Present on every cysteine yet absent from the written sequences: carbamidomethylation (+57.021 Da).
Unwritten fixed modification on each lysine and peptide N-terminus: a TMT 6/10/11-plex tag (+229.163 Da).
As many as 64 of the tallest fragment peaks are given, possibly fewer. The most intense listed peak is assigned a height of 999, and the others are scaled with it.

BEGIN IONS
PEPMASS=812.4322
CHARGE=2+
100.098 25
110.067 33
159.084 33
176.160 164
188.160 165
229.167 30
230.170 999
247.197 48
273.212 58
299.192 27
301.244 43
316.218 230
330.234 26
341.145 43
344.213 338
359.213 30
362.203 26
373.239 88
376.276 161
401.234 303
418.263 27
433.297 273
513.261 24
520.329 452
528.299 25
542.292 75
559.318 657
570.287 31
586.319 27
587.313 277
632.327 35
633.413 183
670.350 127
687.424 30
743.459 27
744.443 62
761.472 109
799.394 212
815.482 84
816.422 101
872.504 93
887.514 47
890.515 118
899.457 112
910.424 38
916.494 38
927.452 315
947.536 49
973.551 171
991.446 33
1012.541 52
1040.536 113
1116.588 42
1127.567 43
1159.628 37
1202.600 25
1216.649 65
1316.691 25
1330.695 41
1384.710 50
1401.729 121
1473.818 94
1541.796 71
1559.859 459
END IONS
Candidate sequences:
1. NGWM[Oxidation]EQISGK [very high, 99%]
Mods: oxidation on M4
Molecular formula: C65[13C]8H116N16[15N]2O21S
Calculated monoisotopic mass: 1622.8492 Da
Explained intensity: 69%
Bond coverage: 9 of 9
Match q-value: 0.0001
Taxon: Homo sapiens
Measured neutral mass: 1622.850 Da
Identified fragments:
376.28,y1+
433.30,y2+
520.33,y3+
633.41,y4+
761.47,y5+
890.52,y6+
344.21,b1+
401.23,b2+
587.31,b3+
991.45,b6+
743.46,y5-H2O+
744.44,y5-NH3+
872.50,y6-H2O+
973.55,y7-CH4SO+
1159.63,y8-CH4SO+
1216.65,y9-CH4SO+
570.29,b3-NH3+
670.35,b4-CH4SO+
799.39,b5-CH4SO+
927.45,b6-CH4SO+
1040.54,b7-CH4SO+
1127.57,b8-CH4SO+
316.22,a1+
373.24,a2+
559.32,a3+
230.17,cleaved tag

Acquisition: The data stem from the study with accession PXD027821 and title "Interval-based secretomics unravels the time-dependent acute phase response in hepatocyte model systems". This one is from Homo sapiens. Recorded for this sample: material: secretome (cell culture supernatant). Proteolysis was carried out with trypsin. Recorded on Q Exactive.